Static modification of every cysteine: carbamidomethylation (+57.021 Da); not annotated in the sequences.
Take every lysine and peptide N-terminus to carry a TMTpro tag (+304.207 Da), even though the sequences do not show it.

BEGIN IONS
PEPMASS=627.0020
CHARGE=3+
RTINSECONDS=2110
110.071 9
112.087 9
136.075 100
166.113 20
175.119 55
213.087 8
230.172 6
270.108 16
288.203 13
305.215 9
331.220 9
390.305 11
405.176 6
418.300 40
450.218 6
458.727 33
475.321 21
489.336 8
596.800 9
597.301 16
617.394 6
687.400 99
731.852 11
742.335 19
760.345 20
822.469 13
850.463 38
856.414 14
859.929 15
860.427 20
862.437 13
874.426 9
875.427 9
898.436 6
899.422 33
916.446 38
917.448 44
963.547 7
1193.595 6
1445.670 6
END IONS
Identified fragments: {"175.119": "y1 +R", "331.220": "y2 +R", "166.113": "y2(2+)", "916.446": "y7", "458.727": "y7(2+)", "596.800": "y9(2+) +YI", "418.300": "b1 +I", "475.321": "b2 +G", "687.400": "b4 +PD", "850.463": "b5 +Y", "963.547": "b6 +I", "898.436": "y7-H2O", "899.422": "y7-NH3", "450.218": "y7-NH3(2+)", "390.305": "a1", "822.469": "a5", "213.087": "int(PD)", "270.108": "int(GPD)", "742.335": "int(PTEEER)", "112.087": "imm. R-NH3", "136.075": "imm. Y", "305.215": "whole tag", "917.448": "y7 iso1"}
Sequence: IGPDYIPTEEERR
How sure: 99%
Elemental formula: C76[13C]7H132N20[15N]2O27
Monoisotopic mass: 1877.9808 Da
Error: +1.8 ppm
Matched intensity: 78%
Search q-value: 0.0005
From protein: OCIA domain-containing protein 1 (OCIAD1, Q9NX40)
Protein positions: 21-33
Taxon: Homo sapiens
Termini: one end was not made by the enzyme
Residues the ladder does not order: P3-D4, P7-E11

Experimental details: Species sampled: Homo sapiens. Sample conditions: material: cells. Digest: trypsin. Ion dissociation was performed by HCD.